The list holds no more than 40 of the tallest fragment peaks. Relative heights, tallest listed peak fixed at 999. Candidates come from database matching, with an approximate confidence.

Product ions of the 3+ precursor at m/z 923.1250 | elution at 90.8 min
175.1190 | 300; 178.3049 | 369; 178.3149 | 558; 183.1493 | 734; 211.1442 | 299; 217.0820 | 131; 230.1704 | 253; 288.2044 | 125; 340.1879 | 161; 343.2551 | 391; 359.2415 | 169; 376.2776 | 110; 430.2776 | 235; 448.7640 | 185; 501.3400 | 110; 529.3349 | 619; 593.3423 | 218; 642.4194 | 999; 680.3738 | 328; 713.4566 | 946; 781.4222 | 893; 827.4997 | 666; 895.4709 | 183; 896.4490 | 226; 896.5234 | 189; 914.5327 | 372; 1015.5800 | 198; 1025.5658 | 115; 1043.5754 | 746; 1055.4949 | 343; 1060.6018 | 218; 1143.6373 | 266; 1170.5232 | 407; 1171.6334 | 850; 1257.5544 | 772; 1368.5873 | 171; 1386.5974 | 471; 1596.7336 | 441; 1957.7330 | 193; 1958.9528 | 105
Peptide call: (tmt)-LWLANSEQPIESN(deam)C(cam)NTSYAALR
Chance of being right: 70%
Other contenders: (tmt)-LWLANSEQPIESNC(cam)N(deam)TSYAALR 30%
The fragments leave the site open.
Ions assigned, taking the likeliest candidate:
175.1190 | 300 <y(1)>; 178.3049 | 369 <unknown>; 178.3149 | 558 <unknown>; 183.1493 | 734 <int. PI-CO>; 211.1442 | 299 <int. PI>; 217.0820 | 131 <int. SE>; 230.1704 | 253 <whole tag>; 288.2044 | 125 <y(2)>; 340.1879 | 161 <int. PIE>; 343.2551 | 391 <b(1)>; 359.2415 | 169 <y(3)>; 376.2776 | 110 <unknown>; 430.2776 | 235 <y(4)>; 448.7640 | 185 <unknown>; 501.3400 | 110 <a(2)>; 529.3349 | 619 <b(2)>; 593.3423 | 218 <y(5)>; 642.4194 | 999 <b(3)>; 680.3738 | 328 <y(6)>; 713.4566 | 946 <b(4)>; 781.4222 | 893 <y(7)>; 827.4997 | 666 <b(5)>; 895.4709 | 183 <y(8)>; 896.4490 | 226 <unknown>; 896.5234 | 189 <b(6)-H2O>; 914.5327 | 372 <b(6)>; 1015.5800 | 198 <a(7)>; 1025.5658 | 115 <b(7)-H2O>; 1043.5754 | 746 <b(7)>; 1055.4949 | 343 <y(9)>; 1060.6018 | 218 <unknown>; 1143.6373 | 266 <a(8)>; 1170.5232 | 407 <y(10)>; 1171.6334 | 850 <b(8)>; 1257.5544 | 772 <y(11)>; 1368.5873 | 171 <y(12)-H2O>; 1386.5974 | 471 <y(12)>; 1596.7336 | 441 <y(14)>; 1957.7330 | 193 <unknown>; 1958.9528 | 105 <unknown>

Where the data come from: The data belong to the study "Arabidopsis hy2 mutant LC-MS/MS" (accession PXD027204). Organism of origin: Arabidopsis thaliana. Sample details: strain: Col-4; material: seedlings; genotype: wild type; medium: half-strength Murashige and Skoog, 1% sucrose, agar; fraction: 5. The peptides result from digestion with trypsin. Spectra from Orbitrap Fusion Lumos, fragmentation method HCD.